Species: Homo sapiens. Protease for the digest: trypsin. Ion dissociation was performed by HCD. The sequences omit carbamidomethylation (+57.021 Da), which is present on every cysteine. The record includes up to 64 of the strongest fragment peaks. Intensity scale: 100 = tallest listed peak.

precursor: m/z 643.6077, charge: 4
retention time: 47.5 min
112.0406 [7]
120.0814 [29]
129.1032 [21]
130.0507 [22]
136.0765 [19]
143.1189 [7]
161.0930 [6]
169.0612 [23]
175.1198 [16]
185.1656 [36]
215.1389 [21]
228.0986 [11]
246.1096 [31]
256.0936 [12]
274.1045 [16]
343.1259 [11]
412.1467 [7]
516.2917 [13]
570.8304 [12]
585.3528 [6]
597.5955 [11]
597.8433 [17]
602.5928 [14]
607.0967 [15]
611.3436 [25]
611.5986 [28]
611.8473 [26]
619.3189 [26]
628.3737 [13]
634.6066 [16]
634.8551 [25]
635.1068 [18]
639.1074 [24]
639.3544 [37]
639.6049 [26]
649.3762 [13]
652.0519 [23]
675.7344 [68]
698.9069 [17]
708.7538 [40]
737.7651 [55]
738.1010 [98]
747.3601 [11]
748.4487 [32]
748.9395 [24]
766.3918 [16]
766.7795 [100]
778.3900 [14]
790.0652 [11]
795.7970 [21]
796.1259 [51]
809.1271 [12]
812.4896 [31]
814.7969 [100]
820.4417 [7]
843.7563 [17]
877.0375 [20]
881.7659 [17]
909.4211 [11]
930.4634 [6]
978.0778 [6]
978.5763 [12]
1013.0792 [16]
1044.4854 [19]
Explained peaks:
| m/z | ion |
|---|---|
| 175.1198 | y1 +R |
| 649.3762 | y11^2 |
| 698.9069 | y12^2 +V |
| 748.4487 | y13^2 +V |
| 812.4896 | y14^2 +K |
| 628.3737 | y16^3 +MK |
| 652.0519 | y17^3 +A |
| 675.7344 | y18^3 +A |
| 708.7538 | y19^3 +V |
| 737.7651 | y20^3 +S |
| 766.7795 | y21^3 +S |
| 795.7970 | y22^3 +S |
| 814.7969 | y23^3 +G |
| 130.0507 | b1 +[+42.0106]-S |
| 274.1045 | b3 +GS |
| 169.0612 | b2-H2O |
| 256.0936 | b3-H2O |
| 343.1259 | b4-H2O |
| 246.1096 | a3 |
| 639.1074 | prec-H2O^4 |
| 639.3544 | prec-NH3^4 |
| 639.6049 | prec-NH3^4 iso1 |
| 738.1010 | y20^3 iso1 |
| 796.1259 | y22^3 iso1 |
Leading candidate: [+42.0106]-SGSSSVAAMKKVVQQLRLEAGLNR (0.99)
Modifications: acetylation on the N-terminus
Calculated monoisotopic mass: 2570.3963 Da
Mass error: +2.1 ppm
Share of listed intensity explained: 58%
Taxon: Homo sapiens
Neutral mass: 2570.402 Da
Order not shown by the fragments: M9-K10, Q14-N23